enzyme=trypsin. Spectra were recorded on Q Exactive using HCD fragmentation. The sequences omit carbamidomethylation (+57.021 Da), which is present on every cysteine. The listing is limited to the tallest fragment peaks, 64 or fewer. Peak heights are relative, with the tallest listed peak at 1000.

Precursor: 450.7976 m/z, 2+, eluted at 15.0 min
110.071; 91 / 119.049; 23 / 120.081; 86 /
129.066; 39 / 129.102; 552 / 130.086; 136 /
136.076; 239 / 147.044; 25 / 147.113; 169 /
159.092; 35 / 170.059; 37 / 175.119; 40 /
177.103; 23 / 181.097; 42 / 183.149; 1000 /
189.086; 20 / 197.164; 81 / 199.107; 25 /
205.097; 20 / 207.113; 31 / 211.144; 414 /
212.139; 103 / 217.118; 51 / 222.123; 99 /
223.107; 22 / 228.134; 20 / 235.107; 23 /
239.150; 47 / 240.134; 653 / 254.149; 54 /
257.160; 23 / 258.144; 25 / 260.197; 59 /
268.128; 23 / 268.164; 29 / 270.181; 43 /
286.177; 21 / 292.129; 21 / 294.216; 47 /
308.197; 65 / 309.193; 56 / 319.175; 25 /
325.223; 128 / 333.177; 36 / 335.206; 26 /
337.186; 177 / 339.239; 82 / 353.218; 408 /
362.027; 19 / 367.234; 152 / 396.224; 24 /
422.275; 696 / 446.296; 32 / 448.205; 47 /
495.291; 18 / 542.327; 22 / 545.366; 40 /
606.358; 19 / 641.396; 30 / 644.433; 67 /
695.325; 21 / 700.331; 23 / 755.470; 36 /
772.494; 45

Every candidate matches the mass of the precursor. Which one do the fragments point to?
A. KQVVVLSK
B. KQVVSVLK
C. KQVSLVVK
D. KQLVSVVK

B, peptide KQVVSVLK.

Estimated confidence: high, 99%
Assigned peaks: 147.113 y1, 260.197 y2, 446.296 y4, 545.366 y5, 644.433 y6, 772.494 y7, 257.160 b2, 542.327 b5, 641.396 b6, 129.102 y1-H2O, 130.086 y1-NH3, 755.470 y7-NH3, 239.150 b2-H2O, 240.134 b2-NH3, 268.164 internal VVS-H2O, 286.177 internal VVS